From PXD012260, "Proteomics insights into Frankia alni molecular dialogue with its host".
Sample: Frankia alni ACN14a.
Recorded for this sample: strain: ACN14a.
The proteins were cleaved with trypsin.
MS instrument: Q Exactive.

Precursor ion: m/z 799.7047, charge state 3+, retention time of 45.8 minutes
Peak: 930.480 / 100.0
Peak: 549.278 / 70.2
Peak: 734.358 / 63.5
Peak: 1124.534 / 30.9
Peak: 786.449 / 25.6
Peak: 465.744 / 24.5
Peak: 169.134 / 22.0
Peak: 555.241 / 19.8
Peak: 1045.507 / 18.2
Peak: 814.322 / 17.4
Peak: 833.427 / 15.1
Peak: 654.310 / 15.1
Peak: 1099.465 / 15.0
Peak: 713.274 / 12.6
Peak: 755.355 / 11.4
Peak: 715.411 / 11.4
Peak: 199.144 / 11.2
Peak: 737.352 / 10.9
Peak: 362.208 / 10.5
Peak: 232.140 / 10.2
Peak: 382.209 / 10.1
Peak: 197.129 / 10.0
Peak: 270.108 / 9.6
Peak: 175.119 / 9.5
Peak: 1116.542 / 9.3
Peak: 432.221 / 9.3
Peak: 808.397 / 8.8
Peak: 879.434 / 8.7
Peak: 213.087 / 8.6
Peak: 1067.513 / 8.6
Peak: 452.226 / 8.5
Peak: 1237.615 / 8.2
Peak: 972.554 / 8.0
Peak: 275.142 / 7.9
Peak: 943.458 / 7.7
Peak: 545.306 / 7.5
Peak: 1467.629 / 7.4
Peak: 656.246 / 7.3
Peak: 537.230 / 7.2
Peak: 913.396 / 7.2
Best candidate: DGPDGLVTGPDEQADPVGQPGYGR [0.99]
PTMs: none; Molecular formula: C101H153N29O39; Calculated mass: 2396.0880 Da; Mass error: +1.8 ppm; Bond coverage: 13 of 23; Source protein: Branched-chain amino acid aminotransferase (FRAAL4661, Q0RGT3); Species: Frankia alni; Observed mass: 2396.092 Da; Order not shown by the fragments: D1-P3, D4-L6, G9-Q13, G18-Q19, G21-Y22
Ion assignments: {"169.13": "int PV-CO", "175.12": "y1", "197.13": "int PV", "213.09": "int PD", "232.14": "y2", "270.11": "b3", "275.14": "y5++", "382.21": "int PVGQ", "452.23": "y4", "465.74": "y9++", "537.23": "b6-H2O", "549.28": "y5", "555.24": "b6", "654.31": "b7", "734.36": "y7", "737.35": "b8-H2O", "755.36": "b8", "833.43": "y8", "930.48": "y9", "1045.51": "y10", "1116.54": "y11", "1467.63": "b15"}